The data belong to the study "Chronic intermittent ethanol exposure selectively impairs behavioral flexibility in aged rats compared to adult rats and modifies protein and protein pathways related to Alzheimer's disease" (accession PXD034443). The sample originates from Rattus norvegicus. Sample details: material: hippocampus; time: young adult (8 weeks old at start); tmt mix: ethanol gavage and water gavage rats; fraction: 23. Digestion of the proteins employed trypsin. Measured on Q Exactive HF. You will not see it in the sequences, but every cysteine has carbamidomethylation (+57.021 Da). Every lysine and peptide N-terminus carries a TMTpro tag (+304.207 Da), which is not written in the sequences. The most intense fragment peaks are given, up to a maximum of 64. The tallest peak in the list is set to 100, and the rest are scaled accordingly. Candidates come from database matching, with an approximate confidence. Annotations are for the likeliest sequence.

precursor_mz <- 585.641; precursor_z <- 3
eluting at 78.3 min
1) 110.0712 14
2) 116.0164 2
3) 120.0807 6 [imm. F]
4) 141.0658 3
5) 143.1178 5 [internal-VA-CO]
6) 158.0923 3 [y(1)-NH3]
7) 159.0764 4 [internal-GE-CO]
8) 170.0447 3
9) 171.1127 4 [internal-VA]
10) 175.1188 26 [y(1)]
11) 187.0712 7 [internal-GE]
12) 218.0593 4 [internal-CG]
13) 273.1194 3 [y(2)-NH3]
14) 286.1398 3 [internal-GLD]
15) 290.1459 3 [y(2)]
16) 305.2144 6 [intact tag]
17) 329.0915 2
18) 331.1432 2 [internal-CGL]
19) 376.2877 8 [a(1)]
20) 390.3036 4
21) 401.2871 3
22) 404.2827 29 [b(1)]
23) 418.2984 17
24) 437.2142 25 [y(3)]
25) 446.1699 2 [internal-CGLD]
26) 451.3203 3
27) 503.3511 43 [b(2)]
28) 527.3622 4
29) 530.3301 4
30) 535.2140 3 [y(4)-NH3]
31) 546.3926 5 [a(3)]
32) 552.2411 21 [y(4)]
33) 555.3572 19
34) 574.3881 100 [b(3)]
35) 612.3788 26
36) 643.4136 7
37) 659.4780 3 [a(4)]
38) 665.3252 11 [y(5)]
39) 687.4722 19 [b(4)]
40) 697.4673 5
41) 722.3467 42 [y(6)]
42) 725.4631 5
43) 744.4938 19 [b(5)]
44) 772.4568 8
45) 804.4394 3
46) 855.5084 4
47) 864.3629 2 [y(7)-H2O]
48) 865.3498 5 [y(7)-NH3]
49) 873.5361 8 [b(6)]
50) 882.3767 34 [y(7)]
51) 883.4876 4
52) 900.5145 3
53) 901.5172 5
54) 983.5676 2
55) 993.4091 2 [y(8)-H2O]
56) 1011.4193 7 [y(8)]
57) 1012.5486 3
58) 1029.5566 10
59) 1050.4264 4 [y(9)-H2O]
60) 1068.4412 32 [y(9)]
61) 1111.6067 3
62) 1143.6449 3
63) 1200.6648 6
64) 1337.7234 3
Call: VVAIGECGLDFDR
Estimated probability: 0.99
PTMs: only the fixed ones
Bond coverage: 12 of 12
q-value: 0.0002
Species: Rattus norvegicus
Neutral mass: 1753.901 Da
Residues the ladder does not order: none
Probably co-isolated: IHGLEQELELLR, 3+, precursor 585.34. Ions: y(3) 401.2871, y(4) 530.3301, b(2) 555.3572, b(3) 612.3788, y(5) 643.4136, b(4) 725.4631, y(6) 772.4568, y(7) 900.5145, y(8) 1029.5566, b(7) 1111.6067